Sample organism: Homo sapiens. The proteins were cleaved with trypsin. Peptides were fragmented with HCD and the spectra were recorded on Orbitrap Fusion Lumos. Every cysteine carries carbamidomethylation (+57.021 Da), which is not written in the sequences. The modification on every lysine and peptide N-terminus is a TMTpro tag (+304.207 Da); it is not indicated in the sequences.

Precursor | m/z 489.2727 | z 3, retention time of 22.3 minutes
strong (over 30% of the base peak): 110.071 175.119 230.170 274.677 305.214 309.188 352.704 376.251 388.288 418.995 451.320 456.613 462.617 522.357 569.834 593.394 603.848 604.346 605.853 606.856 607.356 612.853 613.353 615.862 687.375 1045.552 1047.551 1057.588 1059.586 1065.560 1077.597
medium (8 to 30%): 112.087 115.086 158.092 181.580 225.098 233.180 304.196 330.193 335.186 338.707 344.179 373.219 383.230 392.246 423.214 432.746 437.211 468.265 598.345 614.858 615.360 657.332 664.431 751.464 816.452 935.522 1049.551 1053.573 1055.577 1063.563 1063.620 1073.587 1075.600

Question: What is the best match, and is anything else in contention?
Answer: SRS(+79.97)SAAAK, 95%

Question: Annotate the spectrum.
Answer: immonium R-NH3 112.087, b2 2+ 274.677, whole tag 305.214, b3-H3PO4 2+ 309.188, b4-H3PO4 2+ 352.704, b1 392.246, b5 2+ 437.211, y1 451.320, precursor-H3PO4 3+ 456.613, y2 522.357, y3 593.394, y4 664.431, y5 751.464